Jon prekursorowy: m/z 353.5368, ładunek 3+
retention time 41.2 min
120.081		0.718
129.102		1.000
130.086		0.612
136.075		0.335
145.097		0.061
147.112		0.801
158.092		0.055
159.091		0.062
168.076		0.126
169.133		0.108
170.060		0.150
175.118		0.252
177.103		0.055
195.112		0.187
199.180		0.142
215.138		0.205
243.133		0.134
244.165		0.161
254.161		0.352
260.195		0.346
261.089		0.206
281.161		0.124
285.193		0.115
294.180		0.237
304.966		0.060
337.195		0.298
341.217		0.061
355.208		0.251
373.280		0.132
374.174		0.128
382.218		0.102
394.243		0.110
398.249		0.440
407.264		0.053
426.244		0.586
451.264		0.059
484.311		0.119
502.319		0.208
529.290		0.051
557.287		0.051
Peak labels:
147.11 → y1
260.20 → y2
373.28 → y3
502.32 → y4
254.16 → b2
355.21 → b3
426.24 → b4
557.29 → b5
129.10 → y1-H2O
130.09 → y1-NH3
484.31 → y4-H2O
337.20 → b3-H2O
398.25 → a4
529.29 → a5
215.14 → int. EL-CO
243.13 → int. EL
261.09 → int. ME
374.17 → int. MEL
Candidate peptides: {"RPTAMELLK": "secure, 99%"}
Mods: none; Calculated monoisotopic mass: 1057.5954 Da; Precursor error: -6.4 ppm; Intensity explained: 64%; Backbone bonds with an ion: 7 of 8; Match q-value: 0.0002; Organism: Mus musculus; Order not shown by the fragments: R1-P2

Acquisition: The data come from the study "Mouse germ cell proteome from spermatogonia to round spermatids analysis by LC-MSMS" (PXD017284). Material from Mus musculus was analysed. Sample conditions: material: male germ cells; fraction: fraction 4. The digestion used trypsin. Measured on Q Exactive HF (HCD).